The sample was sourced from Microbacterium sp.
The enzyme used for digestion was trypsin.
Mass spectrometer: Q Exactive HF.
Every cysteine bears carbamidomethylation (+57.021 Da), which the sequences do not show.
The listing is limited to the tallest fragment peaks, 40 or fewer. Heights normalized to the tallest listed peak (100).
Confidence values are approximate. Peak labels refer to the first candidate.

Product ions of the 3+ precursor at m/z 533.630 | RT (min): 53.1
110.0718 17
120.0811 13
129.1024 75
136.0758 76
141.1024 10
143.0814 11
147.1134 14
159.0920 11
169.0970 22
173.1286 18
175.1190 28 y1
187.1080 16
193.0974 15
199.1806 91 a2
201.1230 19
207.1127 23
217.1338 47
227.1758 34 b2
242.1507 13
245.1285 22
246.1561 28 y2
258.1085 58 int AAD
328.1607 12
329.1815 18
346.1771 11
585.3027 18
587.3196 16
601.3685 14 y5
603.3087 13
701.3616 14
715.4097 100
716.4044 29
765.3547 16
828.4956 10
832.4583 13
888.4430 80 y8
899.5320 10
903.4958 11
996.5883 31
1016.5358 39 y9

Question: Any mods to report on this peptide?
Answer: The answer is no.

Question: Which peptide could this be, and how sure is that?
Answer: ILAADVKGDDLLEAR
Assignment confidence: confident
Other contenders: none in contention

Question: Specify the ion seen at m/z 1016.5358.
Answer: What appears at m/z 1016.5358 is y9, namely the last 9 residues (KGDDLLEAR), charge 1+.

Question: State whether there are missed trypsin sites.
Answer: 1 in total, after K7.

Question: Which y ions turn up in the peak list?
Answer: y1, y2, y5, y8 and y9.

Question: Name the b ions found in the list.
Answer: b2.